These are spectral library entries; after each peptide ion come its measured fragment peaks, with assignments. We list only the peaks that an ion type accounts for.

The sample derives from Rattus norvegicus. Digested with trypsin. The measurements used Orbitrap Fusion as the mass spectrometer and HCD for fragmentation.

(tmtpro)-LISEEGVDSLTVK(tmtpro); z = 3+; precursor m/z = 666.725
157.097 5 internal-GV
173.128 14 internal-IS-CO
175.071 3 internal-DS-CO
187.071 3 internal-EG
197.128 3 internal-LT-H2O
199.071 5 internal-SE-H2O
201.123 4 internal-IS
203.066 10 internal-DS
215.103 3 internal-VD
215.139 3 internal-LT
217.082 5 internal-SE
241.082 4 internal-EE-H2O
259.092 5 internal-EE
272.124 6 internal-GVD
284.160 5 internal-SLT-H2O
302.171 3 internal-SLT
305.214 11 cleaved tag
316.114 3 internal-EEG
328.114 3 internal-SEE-H2O
346.124 4 internal-SEE
390.303 7 a1
403.146 3 internal-SEEG
418.298 39 b1
451.320 100 y1
531.382 49 b2
550.388 47 y2
600.404 9 b3-H2O
618.414 21 b3
633.425 3 y3-H2O
651.436 54 y3
719.462 3 a4
729.446 6 b4-H2O
747.457 38 b4
764.520 5 y4
848.505 3 a5
851.552 3 y5
876.499 23 b5
915.510 6 b6-H2O
933.521 58 b6
966.579 4 y6
1004.593 3 a7
1032.589 10 b7
1147.616 7 b8
1216.638 6 b9-H2O
1234.646 3 b9
Certainty: 0.99

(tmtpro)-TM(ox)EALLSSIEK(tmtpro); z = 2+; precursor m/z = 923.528
305.214 62 cleaved tag
378.267 11 a1
406.262 41 b1
434.257 13 y5^2+
451.320 100 y1
553.299 7 b2
580.362 28 y2
618.341 14 b3-CH4SO
689.379 15 b4-CH4SO
693.447 8 y3
753.376 9 b4
780.479 18 y4
802.462 36 b5-CH4SO
866.462 20 b5
867.511 25 y5
868.513 27 y5 isotope
891.527 12 prec-CH4SO^2+
915.018 11 prec-NH3^2+
915.546 19 b6-CH4SO
979.546 10 b6
980.594 12 y6
981.597 12 y6 isotope
Certainty: 0.99

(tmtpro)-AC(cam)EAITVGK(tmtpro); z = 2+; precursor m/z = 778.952
290.081 8 internal-C(cam)E
305.214 38 cleaved tag
348.257 25 a1
361.118 24 internal-C(cam)EA
376.252 70 b1
451.320 26 y1
474.201 5 internal-C(cam)EAI
508.287 7 a2
508.341 98 y2
536.282 23 b2
607.410 37 y3
637.330 18 a3
665.325 65 b3
708.367 14 a4
708.458 76 y4
736.362 100 b4
821.452 15 a5
821.542 18 y5
849.446 65 b5
892.579 16 y6
922.498 4 a6
932.483 30 b6-H2O
950.494 47 b6
1021.567 4 a7
1021.621 8 y7
1031.552 27 b7-H2O
1049.561 13 b7
1106.584 8 b8
1181.653 12 y8
Certainty: 0.99

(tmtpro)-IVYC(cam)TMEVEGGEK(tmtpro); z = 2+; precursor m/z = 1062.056
305.214 53 cleaved tag
390.304 42 a1
418.299 100 b1
451.320 64 y1
489.372 5 a2
517.367 51 b2
580.363 7 y2
637.384 17 y3
652.435 4 a3
680.430 22 b3
694.405 47 y4
805.438 5 y5-H2O
812.466 7 a4
823.448 16 y5
840.460 9 b4
922.516 12 y6
941.508 10 b5
1051.560 8 y7
1072.547 6 b6
1182.600 7 y8
1201.590 19 b7
1300.659 7 b8
1429.701 7 b9
1705.814 5 y12
Certainty: 0.99

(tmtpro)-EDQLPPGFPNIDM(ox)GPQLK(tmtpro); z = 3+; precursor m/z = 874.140
120.081 6 imm F
155.081 5 internal-PG
184.108 4 internal-PN-CO
212.103 14 internal-PN
252.134 14 internal-PPG
302.150 4 internal-PGF
305.214 11 cleaved tag
325.187 5 internal-PNI
399.203 17 internal-PPGF
434.257 14 b1
440.214 6 internal-PNID
451.320 45 y1
549.284 39 b2
564.404 17 y2
610.298 9 internal-PPGFPN
649.347 12 a3
675.435 5 y3-NH3
677.342 74 b3
692.462 10 y3
762.431 23 a4
789.515 16 y4
790.426 100 b4
846.536 18 y5
887.480 6 b5
1041.553 7 b7
1044.601 9 y7-CH4SO
1160.626 4 a8
1188.620 10 b8
1368.781 7 y10-CH4SO
Certainty: 0.90

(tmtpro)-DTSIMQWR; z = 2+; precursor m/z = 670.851
158.092 27 y1-NH3
159.092 29 imm W
175.119 93 y1
305.214 59 cleaved tag
344.172 23 y2-NH3
361.198 16 y2
392.246 8 a1
420.241 28 b1
521.289 7 b2
590.310 8 b3-H2O
608.321 42 b3
620.297 9 y4
693.410 12 a4
703.393 6 b4-H2O
721.405 45 b4
820.411 8 y6
852.445 29 b5
921.460 100 y7
980.503 17 b6
Certainty: 0.99